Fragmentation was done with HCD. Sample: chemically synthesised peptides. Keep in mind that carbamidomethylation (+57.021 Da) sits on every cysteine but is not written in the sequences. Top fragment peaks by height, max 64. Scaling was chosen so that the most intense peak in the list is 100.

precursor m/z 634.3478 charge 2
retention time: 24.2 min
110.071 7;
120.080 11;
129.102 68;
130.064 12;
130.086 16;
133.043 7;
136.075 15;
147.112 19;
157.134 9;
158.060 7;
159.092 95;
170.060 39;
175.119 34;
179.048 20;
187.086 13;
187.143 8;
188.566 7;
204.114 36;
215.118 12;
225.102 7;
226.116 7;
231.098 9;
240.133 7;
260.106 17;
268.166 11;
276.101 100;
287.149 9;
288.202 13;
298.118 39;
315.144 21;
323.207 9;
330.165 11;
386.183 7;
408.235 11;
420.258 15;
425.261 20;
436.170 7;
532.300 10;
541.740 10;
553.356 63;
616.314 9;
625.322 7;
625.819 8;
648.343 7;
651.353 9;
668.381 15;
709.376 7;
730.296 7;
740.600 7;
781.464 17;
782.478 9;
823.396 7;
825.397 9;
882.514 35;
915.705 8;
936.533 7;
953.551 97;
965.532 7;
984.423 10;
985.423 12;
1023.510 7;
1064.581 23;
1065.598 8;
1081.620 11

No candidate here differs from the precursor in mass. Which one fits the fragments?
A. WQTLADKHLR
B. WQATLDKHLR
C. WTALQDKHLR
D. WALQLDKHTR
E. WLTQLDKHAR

B, namely WQATLDKHLR. Per candidate, the matched b and y ions number 8 for A, 10 for B, 6 for C, 2 for D and 2 for E.

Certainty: firm
What each peak is: 175.119 -> y1 | 288.202 -> y2 | 425.261 -> y3 | 553.356 -> y4 | 668.381 -> y5 | 781.464 -> y6 | 882.514 -> y7 | 953.551 -> y8 | 315.144 -> b2 | 386.183 -> b3 | 408.235 -> y3-NH3 | 651.353 -> y5-NH3 | 936.533 -> y8-NH3 | 1064.581 -> y9-NH3 | 532.300 -> y9-H2O++ | 298.118 -> b2-NH3 | 287.149 -> a2 | 330.165 -> TLD internal | 110.071 -> immonium H | 159.092 -> immonium W